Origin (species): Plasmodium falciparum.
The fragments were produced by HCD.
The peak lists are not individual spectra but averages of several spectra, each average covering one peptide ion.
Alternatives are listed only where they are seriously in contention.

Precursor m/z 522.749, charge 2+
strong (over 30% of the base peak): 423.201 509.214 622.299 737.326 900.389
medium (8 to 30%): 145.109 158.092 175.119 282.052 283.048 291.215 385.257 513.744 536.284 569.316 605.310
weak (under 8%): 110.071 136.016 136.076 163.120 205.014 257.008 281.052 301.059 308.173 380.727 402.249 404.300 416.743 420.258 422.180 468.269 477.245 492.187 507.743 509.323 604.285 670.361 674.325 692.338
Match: (itraq4)-YDLSSC(cam)R (99%)
Modifications: an iTRAQ 4-plex tag on the N-terminus and carbamidomethylation on C6 | Formula: C40[13C]3H69N12[15N]O15S | Calculated mass: 1043.4828 Da | Explained intensity: 57% | Stretches of unproven order: S5-C6
Fragment assignments:
136.076	Imm-Y
145.109	tag ion
158.092	y1-17
175.119	y1
308.173	b1
422.180	y3
423.201	b2
492.187	y4-17
509.214	y4
513.744	parent-18^2
536.284	b3
604.285	y5-18
605.310	b4-18
622.299	y5
692.338	b5-18
737.326	y6